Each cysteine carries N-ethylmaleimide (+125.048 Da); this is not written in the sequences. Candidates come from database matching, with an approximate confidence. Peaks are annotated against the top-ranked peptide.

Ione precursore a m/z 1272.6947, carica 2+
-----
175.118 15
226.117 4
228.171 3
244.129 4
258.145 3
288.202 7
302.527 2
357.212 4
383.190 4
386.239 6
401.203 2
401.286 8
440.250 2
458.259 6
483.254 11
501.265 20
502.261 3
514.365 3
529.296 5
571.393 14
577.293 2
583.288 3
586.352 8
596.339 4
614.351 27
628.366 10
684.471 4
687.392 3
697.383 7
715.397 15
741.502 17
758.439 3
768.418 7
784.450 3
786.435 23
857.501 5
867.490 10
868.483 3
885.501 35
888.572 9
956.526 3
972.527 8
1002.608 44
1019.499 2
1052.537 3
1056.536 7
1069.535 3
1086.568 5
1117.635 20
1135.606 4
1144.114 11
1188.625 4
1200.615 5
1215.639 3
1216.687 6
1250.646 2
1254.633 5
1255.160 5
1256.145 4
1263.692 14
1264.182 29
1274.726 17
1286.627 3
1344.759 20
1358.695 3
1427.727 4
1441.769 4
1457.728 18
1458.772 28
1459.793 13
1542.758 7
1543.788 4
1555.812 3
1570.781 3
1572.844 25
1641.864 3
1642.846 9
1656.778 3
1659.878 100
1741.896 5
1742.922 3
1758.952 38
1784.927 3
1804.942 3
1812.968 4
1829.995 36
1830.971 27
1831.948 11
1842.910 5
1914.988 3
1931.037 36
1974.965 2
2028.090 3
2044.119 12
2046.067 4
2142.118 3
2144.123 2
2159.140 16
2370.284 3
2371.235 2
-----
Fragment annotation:
mz,ion
175.12,y1 +R
288.20,y2 +L
401.29,y3 +L
514.37,y4 +L
571.39,y5 +G
684.47,y6 +L
741.50,y7 +G
888.57,y8 +F
1002.61,y9 +N
1117.64,y10 +D
1216.69,y11 +V
1344.76,y13 +AG
1572.84,y15 +NN
1659.88,y16 +S
1758.95,y17 +V
1830.00,y18 +A
1931.04,y19 +T
2044.12,y20 +L
2159.14,y21 +D
1144.11,y22^2 +K
258.15,b3 +TGV
386.24,b4 +K
501.27,b5 +D
614.35,b6 +L
715.40,b7 +T
786.44,b8 +A
885.50,b9 +V
972.53,b10 +S
1086.57,b11 +N
1200.62,b12 +N
1427.73,b15 +AGV
1542.76,b16 +D
2144.12,b22
2370.28,b24 +LL
628.37,y12-H2O^2
1441.77,y14-NH3
1555.81,y15-NH3
1641.86,y16-H2O
1642.85,y16-NH3
1741.90,y17-NH3
1812.97,y18-NH3
2142.12,y21-NH3
1135.61,y22-NH3^2
483.25,b5-H2O
596.34,b6-H2O
697.38,b7-H2O
768.42,b8-H2O
867.49,b9-H2O
868.48,b9-NH3
1069.54,b11-NH3
1254.63,b13-NH3
1842.91,b19-H2O
586.35,a6
758.44,a8
857.50,a9
1263.69,precursor-H2O^2
1264.18,precursor-NH3^2
228.17,int(VK)
244.13,int(KD)
357.21,int(KDL)
401.20,int(DLTA)
458.26,int(KDLT)
Sequences that fit:
* TGVKDLTAVSNNAGVDNFGLGLLLR	high
Intensity explained: 78%
Bonds covered: 21 of 24
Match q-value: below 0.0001
Species: Rattus norvegicus
Neutral mass: 2543.375 Da
Order taken from the database: T1-V3, A13-G14

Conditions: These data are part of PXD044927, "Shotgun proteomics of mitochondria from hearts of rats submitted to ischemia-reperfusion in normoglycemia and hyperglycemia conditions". The sample is from Rattus norvegicus. Digestion was done with trypsin. The instrument was Q Exactive HF.